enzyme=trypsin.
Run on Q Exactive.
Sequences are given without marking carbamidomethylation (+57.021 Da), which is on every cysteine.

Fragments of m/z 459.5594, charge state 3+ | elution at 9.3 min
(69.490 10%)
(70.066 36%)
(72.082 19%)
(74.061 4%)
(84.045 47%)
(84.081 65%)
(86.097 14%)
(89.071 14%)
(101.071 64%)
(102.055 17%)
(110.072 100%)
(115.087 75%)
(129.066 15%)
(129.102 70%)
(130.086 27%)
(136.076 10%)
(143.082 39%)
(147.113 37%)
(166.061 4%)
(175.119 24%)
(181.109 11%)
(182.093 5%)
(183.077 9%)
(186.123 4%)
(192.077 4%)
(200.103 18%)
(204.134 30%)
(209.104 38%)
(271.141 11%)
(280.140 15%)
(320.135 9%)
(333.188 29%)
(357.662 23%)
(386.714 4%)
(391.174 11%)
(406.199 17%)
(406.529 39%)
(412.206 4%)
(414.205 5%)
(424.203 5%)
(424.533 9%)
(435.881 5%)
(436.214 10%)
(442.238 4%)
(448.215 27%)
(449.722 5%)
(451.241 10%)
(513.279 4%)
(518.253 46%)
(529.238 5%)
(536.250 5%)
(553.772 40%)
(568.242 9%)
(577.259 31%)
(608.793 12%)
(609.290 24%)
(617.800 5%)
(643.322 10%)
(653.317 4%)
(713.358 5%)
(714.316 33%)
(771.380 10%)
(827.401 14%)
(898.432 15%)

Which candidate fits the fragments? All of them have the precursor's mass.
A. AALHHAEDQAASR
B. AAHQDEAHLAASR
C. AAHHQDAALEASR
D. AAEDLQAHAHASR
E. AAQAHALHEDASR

Final answer: E, AAQAHALHEDASR.

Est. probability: 99%
Assignments: imm(E-H2O) = 84.045; imm(L/I) = 86.097; imm(Q) = 101.071; imm(E) = 102.055; imm(H) = 110.072; a2 = 115.087; b2 = 143.082; y1 = 175.119; AH-CO internal = 181.109; AQ internal = 200.103; AH internal = 209.104; b3 = 271.141; AHA internal = 280.140; y3 = 333.188; y6²⁺ = 357.662; y11³⁺ = 412.206; y7²⁺ = 414.205; y12³⁺ = 435.881; y4 = 448.215; y8²⁺ = 449.722; y9²⁺ = 518.253; y10²⁺ = 553.772; y5 = 577.259; y11-H2O²⁺ = 608.793; y11-NH3²⁺ = 609.290; y11²⁺ = 617.800; y12²⁺ = 653.317; y6 = 714.316; y7 = 827.401; y8 = 898.432